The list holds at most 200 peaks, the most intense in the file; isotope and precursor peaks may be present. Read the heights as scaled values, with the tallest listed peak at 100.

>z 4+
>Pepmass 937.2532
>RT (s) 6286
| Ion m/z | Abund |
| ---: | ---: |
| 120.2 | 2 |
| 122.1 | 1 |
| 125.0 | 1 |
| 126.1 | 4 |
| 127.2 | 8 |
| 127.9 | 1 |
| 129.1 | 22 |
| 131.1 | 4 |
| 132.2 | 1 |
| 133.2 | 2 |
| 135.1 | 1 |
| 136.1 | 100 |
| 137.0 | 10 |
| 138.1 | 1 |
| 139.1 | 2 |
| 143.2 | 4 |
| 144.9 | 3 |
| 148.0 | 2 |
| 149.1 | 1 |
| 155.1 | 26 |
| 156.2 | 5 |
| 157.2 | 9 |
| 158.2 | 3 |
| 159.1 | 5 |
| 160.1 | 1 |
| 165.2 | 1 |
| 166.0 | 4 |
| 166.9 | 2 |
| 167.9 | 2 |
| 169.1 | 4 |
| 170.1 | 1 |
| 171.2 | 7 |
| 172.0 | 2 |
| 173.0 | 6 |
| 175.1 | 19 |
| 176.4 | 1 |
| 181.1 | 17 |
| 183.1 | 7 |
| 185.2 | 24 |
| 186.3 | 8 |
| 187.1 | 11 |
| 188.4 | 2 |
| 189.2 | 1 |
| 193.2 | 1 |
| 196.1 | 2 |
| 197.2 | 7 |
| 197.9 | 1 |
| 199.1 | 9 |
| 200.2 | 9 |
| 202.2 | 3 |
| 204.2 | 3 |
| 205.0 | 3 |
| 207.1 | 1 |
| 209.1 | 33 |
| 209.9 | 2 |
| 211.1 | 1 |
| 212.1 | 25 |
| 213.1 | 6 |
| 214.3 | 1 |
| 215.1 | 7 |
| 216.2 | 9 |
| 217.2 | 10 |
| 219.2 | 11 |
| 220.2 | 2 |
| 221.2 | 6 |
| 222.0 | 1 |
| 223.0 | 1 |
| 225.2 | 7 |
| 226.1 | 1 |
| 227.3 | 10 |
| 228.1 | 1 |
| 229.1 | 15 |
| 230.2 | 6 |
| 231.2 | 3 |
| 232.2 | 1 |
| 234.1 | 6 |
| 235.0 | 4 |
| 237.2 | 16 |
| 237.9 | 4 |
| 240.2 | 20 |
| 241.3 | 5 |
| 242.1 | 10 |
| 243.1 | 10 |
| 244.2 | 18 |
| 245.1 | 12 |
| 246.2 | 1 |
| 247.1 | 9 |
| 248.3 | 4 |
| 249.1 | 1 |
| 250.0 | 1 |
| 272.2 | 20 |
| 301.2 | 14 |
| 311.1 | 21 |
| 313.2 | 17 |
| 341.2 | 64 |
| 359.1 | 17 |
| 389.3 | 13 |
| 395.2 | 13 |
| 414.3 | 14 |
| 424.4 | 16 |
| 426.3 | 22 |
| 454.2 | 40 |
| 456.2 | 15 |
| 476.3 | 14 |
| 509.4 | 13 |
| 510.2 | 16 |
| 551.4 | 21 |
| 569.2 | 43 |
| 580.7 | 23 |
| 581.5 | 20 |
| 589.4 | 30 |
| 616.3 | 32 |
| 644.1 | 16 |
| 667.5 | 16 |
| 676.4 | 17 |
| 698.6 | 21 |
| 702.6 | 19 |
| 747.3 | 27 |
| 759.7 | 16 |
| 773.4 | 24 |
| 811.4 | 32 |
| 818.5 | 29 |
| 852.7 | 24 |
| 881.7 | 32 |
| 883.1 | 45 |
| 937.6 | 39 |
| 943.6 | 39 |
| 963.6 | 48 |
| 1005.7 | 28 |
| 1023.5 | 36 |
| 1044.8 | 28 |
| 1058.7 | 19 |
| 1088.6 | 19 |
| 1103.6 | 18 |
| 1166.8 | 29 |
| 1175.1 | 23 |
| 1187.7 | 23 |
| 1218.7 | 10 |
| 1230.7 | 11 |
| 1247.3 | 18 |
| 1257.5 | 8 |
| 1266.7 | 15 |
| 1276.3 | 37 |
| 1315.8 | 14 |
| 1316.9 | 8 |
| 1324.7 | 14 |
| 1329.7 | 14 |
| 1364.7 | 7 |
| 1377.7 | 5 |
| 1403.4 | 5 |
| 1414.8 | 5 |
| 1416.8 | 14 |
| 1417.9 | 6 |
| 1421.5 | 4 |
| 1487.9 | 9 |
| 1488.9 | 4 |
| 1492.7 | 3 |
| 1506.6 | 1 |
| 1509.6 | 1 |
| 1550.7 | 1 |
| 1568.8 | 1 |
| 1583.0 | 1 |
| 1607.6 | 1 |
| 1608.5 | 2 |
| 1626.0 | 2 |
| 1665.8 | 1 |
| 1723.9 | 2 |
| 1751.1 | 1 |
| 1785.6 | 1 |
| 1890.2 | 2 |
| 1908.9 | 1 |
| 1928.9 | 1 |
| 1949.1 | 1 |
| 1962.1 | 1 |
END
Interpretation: RAEDLGYNVIVVPDHLGAPAPFPTLTAIAAATDTIR
Confidence: 0.90
Next best: none found
Chemical formula: C169H269N45O51 | Monoisotopic mass: 3744.9839 Da | Error: -0.1 ppm | Bonds covered: 13 of 35 | Order not fixed by the main ion series: R1-N8, I10-V11, P13-A20, P21-F22, P23-L25, T26-I28, A31-D33
Peak identities: 136.1 = Imm-Y; 454.2 = b4-18; 943.6 = y28^3; 1166.8 = b22^2; 818.5 = y8; 1044.8 = b20^2; 747.3 = y7; 129.1 = a1; 175.1 = y1; 1103.6 = y11; 676.4 = y6; 1329.7 = b12; 389.3 = y3; 1230.7 = b11; 157.2 = y1-18; 1364.7 = y27^2; 1414.8 = y14; 144.9 = y2^2; 120.2 = Imm-F

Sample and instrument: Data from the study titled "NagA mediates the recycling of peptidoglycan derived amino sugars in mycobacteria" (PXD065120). The origin of the sample is Mycolicibacterium smegmatis. The sample: material: whole cells; medium: Middlebrook 7H9; time: mid-exponential phase (OD600 0.8); genotype: wild type. The digest was prepared with trypsin. Instrument = Orbitrap Fusion. The fragment scans are low resolution (about ±0.5 m/z).